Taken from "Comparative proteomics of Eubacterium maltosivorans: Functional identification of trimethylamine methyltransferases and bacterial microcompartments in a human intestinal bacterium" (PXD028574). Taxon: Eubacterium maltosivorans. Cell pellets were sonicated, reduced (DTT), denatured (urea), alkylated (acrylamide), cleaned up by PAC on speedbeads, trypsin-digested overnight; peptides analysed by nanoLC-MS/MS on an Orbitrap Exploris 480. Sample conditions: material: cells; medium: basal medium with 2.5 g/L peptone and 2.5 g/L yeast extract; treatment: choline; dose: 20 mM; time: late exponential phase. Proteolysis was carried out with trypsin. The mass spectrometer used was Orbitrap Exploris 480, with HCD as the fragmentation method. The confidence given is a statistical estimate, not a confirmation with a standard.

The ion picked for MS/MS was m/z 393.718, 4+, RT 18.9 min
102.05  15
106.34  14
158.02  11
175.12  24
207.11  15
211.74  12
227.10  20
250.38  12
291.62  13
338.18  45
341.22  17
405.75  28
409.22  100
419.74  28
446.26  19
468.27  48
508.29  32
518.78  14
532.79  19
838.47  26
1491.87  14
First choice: LRKDPVEPEVAYR - 99%
Elemental formula: C70H114N20O21 | Matched intensity: 68% | Cleavages seen: 6 of 12 | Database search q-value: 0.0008 | Protein match: Glutamate decarboxylase (CPZ25_017700, A0A4P9CDW7) | Taxon: Eubacterium maltosivorans | Precursor neutral mass: 1570.843 Da | Residues the ladder does not order: L1-E7
Ion assignments: 175.12 = y1; 338.18 = y2; 409.22 = y3; 508.29 = y4; 838.47 = b7; 419.74 = b7++; 468.27 = b8++; 532.79 = b9++; 227.10 = EP internal; 102.05 = immonium E